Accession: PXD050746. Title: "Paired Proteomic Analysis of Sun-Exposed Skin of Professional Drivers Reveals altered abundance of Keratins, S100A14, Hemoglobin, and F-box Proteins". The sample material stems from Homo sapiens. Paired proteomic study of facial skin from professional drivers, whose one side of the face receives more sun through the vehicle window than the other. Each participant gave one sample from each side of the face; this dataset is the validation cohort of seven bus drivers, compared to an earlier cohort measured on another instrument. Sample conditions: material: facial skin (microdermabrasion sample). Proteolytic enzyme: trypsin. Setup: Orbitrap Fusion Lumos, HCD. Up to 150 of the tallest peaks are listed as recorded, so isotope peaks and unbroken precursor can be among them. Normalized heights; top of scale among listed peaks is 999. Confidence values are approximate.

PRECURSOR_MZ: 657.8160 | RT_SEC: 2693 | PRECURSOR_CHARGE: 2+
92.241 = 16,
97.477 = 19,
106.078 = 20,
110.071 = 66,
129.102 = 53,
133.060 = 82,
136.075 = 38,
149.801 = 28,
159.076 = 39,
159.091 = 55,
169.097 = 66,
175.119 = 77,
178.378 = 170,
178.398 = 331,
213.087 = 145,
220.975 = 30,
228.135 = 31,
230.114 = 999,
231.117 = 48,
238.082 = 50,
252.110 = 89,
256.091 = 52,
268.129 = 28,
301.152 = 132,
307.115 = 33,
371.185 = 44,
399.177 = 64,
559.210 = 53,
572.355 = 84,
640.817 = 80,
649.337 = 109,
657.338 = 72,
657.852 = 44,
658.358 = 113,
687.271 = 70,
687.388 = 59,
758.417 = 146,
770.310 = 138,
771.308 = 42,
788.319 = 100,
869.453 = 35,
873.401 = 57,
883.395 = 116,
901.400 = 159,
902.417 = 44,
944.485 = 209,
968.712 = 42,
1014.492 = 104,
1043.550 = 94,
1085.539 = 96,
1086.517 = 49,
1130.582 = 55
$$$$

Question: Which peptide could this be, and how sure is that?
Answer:
* GGHFC[+57.0215]GATLIAPN (prob. 99%)

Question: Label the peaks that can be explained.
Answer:
mz,ion
110.07,imm(H)
133.06,y1
169.10,internal AP
213.09,y2-NH3
230.11,y2
231.12,y2 isotope
252.11,b3
301.15,y3
371.19,a4
399.18,b4
559.21,b5
687.27,b7
770.31,b8-H2O
771.31,b8-H2O isotope
788.32,b8
873.40,a9
883.40,b9-H2O
901.40,b9
1014.49,b10
1085.54,b11

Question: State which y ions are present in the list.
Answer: y1, y2 and y3.